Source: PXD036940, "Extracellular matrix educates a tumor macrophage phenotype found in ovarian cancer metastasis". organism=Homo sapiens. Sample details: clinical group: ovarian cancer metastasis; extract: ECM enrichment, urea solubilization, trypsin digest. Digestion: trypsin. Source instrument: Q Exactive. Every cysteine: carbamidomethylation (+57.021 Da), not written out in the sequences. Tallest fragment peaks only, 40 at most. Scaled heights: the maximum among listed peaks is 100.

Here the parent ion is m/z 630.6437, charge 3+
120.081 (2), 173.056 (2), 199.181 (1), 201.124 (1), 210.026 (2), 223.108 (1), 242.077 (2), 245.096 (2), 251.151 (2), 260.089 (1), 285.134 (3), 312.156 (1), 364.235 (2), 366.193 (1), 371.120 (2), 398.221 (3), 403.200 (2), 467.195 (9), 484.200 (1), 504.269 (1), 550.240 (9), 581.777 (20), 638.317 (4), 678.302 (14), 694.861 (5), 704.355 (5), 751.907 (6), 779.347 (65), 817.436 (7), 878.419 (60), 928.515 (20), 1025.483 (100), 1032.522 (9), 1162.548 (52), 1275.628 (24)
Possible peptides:
- DGSELILHFVTQCNTR (almost certain, 99%)
Modifications: only the fixed ones
Molecular formula: C80H128N24O27S
Monoisotopic mass: 1888.9101 Da
Intensity explained: 85%
Cleavages seen: 10 of 15
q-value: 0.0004
Protein's organism: Homo sapiens
Observed mass: 1888.909 Da
Order taken from the database: D1-G2, E4-L5, C13-R16
Explained peaks:
m/z 120.081: imm F
m/z 173.056: b2
m/z 201.124: internal VT
m/z 242.077: b3-H2O
m/z 251.151: internal LH
m/z 260.089: b3
m/z 285.134: internal HF
m/z 364.235: internal ILH
m/z 371.120: b4-H2O
m/z 398.221: internal LHF
m/z 484.200: b5-H2O
m/z 550.240: y4
m/z 581.777: y9++
m/z 638.317: y10++
m/z 678.302: y5
m/z 694.861: y11++
m/z 779.347: y6
m/z 878.419: y7
m/z 1025.483: y8
m/z 1162.548: y9
m/z 1275.628: y10